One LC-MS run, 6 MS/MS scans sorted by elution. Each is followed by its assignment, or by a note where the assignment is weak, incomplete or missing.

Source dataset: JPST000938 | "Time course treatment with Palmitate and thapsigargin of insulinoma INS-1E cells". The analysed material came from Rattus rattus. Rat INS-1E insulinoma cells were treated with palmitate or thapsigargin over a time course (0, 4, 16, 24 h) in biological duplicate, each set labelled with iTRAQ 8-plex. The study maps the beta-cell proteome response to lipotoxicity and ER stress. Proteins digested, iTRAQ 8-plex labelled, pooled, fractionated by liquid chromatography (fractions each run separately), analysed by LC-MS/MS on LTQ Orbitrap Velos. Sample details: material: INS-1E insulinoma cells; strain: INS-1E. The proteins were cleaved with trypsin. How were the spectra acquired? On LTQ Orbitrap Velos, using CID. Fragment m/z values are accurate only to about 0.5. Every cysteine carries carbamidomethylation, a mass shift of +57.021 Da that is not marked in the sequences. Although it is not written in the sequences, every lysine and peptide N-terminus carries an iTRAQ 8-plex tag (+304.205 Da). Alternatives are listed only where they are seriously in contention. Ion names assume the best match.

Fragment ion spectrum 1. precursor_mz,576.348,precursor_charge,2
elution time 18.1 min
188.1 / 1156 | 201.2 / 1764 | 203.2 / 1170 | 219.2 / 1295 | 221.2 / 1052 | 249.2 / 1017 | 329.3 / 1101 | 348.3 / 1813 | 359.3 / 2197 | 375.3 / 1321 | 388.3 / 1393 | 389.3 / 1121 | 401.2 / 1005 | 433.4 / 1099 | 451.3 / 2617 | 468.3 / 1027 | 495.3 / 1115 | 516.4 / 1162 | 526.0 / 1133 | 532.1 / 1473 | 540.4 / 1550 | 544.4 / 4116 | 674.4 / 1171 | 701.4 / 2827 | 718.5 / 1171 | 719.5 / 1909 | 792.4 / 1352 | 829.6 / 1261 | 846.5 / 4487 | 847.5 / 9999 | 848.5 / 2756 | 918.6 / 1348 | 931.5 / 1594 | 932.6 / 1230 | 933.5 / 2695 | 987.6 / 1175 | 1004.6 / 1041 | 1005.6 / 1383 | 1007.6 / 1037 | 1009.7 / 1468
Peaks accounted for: -
Best match: unidentified

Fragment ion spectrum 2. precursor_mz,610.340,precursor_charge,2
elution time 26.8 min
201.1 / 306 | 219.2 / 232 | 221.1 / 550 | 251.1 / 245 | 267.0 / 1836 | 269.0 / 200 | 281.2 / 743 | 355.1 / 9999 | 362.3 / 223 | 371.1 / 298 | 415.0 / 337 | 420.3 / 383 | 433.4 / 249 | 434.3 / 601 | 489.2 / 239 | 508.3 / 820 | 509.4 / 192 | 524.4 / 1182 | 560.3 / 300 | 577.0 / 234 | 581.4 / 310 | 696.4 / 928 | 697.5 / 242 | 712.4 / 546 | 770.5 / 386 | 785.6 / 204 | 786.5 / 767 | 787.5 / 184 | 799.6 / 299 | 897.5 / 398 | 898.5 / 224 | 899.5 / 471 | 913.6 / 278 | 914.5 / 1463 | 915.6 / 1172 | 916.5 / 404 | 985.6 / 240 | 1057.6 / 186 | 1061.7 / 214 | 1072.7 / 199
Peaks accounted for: -
Best match: unidentified

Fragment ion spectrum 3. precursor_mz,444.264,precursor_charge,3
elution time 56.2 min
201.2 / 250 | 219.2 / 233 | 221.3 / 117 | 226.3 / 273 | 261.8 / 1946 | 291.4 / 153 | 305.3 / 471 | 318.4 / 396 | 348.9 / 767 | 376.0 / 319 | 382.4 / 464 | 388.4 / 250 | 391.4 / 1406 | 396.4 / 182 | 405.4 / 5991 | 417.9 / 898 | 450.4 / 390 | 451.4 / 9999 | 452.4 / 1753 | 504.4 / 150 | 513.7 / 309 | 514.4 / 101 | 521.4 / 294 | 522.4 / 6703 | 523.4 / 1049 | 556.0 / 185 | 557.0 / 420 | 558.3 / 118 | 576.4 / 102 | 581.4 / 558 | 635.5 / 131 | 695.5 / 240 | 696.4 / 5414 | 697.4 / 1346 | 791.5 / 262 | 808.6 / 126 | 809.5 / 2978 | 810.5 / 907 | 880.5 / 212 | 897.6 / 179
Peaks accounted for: -
Best match: no peptide assigned

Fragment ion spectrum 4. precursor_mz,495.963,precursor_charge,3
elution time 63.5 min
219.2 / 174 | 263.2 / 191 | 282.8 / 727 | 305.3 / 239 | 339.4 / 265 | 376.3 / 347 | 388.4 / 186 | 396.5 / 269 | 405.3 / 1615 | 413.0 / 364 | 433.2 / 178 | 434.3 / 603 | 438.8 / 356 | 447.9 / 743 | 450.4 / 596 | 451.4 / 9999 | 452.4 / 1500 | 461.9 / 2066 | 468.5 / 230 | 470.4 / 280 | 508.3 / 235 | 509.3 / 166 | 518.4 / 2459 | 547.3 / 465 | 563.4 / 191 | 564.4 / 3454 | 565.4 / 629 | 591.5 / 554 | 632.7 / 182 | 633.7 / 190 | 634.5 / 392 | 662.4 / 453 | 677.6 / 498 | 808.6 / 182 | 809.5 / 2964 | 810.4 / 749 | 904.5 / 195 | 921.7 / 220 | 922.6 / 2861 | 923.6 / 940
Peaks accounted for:
451.4	y1 +K
564.4	y2 +L
282.8	y2++
677.6	y3 +L
339.4	y3++
413.0	y4++ +M[+15.9949]
470.4	y5++ +D
547.3	b2 +EI
662.4	b3 +D
809.5	b4 +M[+15.9949]
405.3	b4++
922.6	b5 +L
518.4	b6++ +L
396.5	b4-H2O++
452.4	y1 M+1
565.4	y2 M+1
810.4	b4 M+1
923.6	b5 M+1
Best match: EIDM[+15.9949]LLK
Confidence: probable
Other possibilities: YDPEILK (unlikely)
Different peptides fit this precursor.

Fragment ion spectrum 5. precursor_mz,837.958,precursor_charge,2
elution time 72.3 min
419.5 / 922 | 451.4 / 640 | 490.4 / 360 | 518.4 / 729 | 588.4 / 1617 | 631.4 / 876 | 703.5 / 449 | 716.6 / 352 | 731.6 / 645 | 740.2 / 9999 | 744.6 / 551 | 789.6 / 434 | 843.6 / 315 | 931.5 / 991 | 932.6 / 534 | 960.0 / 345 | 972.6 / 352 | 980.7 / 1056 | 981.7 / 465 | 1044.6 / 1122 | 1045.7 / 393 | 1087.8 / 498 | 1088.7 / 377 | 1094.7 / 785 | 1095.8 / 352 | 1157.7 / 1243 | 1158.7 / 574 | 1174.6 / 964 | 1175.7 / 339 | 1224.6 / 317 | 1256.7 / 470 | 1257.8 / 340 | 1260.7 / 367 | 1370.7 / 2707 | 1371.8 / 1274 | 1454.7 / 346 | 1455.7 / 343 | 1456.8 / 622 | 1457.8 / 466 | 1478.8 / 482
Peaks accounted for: -
Best match: unidentified

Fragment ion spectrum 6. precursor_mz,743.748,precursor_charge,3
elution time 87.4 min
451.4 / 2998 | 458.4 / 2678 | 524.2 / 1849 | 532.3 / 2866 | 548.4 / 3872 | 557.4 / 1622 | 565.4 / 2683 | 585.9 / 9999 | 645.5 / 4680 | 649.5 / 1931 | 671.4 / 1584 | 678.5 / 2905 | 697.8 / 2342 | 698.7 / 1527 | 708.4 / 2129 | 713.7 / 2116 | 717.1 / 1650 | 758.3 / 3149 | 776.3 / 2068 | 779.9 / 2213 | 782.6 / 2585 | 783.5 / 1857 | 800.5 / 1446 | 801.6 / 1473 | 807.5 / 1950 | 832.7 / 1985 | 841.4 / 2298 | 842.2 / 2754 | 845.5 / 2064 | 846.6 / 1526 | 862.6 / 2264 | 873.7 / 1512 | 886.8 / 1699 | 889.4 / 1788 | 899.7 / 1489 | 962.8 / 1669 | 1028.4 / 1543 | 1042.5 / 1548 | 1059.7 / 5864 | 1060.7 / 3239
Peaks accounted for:
889.4	y8
1059.7	y10 +AV
697.8	y13++ +SSC
565.4	b2 +LF
678.5	b3 +L
585.9	b8++
1028.4	b17++
1060.7	y10 M+1
Best match: LFLTGSSCAVLVGTRSTR
Confidence: possible
Other possibilities: none in contention